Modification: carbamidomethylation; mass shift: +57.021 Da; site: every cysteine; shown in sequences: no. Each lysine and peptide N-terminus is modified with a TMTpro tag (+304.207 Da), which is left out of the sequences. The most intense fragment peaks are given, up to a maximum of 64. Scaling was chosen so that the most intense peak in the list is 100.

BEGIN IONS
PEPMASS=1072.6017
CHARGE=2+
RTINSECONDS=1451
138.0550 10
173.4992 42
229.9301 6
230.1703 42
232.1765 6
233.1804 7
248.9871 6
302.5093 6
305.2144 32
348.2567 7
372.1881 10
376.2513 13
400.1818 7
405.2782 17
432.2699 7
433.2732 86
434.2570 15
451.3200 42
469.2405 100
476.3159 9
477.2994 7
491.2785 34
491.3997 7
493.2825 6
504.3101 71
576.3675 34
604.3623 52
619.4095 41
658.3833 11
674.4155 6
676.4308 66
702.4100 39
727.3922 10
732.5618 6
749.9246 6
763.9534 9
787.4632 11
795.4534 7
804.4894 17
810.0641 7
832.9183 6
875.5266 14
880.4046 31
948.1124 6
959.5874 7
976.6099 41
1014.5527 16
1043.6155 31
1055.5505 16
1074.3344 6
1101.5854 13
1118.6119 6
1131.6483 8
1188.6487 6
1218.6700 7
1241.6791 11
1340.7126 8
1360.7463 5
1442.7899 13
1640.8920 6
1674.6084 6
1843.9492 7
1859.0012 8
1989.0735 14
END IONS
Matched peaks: 451.32 = y1 +K, 619.41 = y3 +PA, 676.43 = y4 +G, 804.49 = y5 +Q, 875.53 = y6 +A, 1043.62 = y8 +PA, 1442.79 = y12, 1640.89 = y14 +PT, 433.27 = b1 +Q, 504.31 = b2 +A, 702.41 = b4 +PT, 1014.55 = b7 +PSQ, 1101.59 = b8 +S, 1340.71 = b11 +PAA, 787.46 = y5-17, 1241.68 = y10-17, 405.28 = a1, 476.32 = a2, 674.42 = a4, 400.18 = int(PSQS), 305.21 = intact tag
Top hit: QAPTPSQSPAAQGPAK
Probability: 99%
Elemental formula: C81[13C]14H156N22[15N]4O29
Theoretical neutral mass: 2143.1883 Da
Cleavages seen: 10 of 15
Source protein: Protein piccolo (Pclo, Q9JKS6)
Organism: Rattus norvegicus
Measured neutral mass: 2143.189 Da
Order not shown by the fragments: P3-T4, P5-Q7, P9-A10, P14-A15

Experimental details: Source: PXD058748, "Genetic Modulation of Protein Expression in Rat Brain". The sample was sourced from Rattus norvegicus. The sample: material: whole brain. Proteolytic enzyme: trypsin. Setup: Orbitrap Fusion, HCD.